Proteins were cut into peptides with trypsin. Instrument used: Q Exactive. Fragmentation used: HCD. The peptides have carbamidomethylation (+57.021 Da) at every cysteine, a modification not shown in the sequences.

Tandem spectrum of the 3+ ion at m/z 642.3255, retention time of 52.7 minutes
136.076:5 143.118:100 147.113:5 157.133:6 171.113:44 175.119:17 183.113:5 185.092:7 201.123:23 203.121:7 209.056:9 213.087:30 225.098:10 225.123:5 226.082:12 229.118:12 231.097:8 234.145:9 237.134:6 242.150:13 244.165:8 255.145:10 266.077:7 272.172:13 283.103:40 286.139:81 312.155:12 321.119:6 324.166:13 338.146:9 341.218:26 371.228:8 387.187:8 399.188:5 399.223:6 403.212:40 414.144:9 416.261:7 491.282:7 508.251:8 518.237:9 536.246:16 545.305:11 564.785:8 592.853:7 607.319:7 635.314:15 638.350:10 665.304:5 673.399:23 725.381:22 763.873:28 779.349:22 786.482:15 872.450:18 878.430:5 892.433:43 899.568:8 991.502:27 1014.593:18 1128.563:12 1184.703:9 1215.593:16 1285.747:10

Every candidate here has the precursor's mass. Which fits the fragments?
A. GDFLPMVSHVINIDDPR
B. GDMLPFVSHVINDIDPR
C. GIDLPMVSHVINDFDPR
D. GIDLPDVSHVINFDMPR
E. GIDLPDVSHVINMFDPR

Selected: D, GIDLPDVSHVINFDMPR. A count of matched b and y ions gives 2 for A, 2 for B, 6 for C, 15 for D and 13 for E.

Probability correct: 99%
Explained peaks: 143.12 (a2), 171.11 (b2), 175.12 (y1), 185.09 (internal PD-CO), 201.12 (internal ID-CO), 213.09 (internal PD), 225.10 (internal SH), 229.12 (internal ID), 237.13 (internal HV), 255.15 (y2-NH3), 272.17 (y2), 286.14 (b3), 312.16 (internal PDV), 324.17 (internal VSH), 371.23 (a4), 399.19 (internal PDVS), 399.22 (b4), 403.21 (y3), 518.24 (y4), 536.25 (internal PDVSH), 564.79 (y9^2+), 635.31 (internal PDVSHV), 665.30 (y5), 763.87 (y13^2+), 779.35 (y6), 892.43 (y7), 991.50 (y8), 1128.56 (y9), 1215.59 (y10)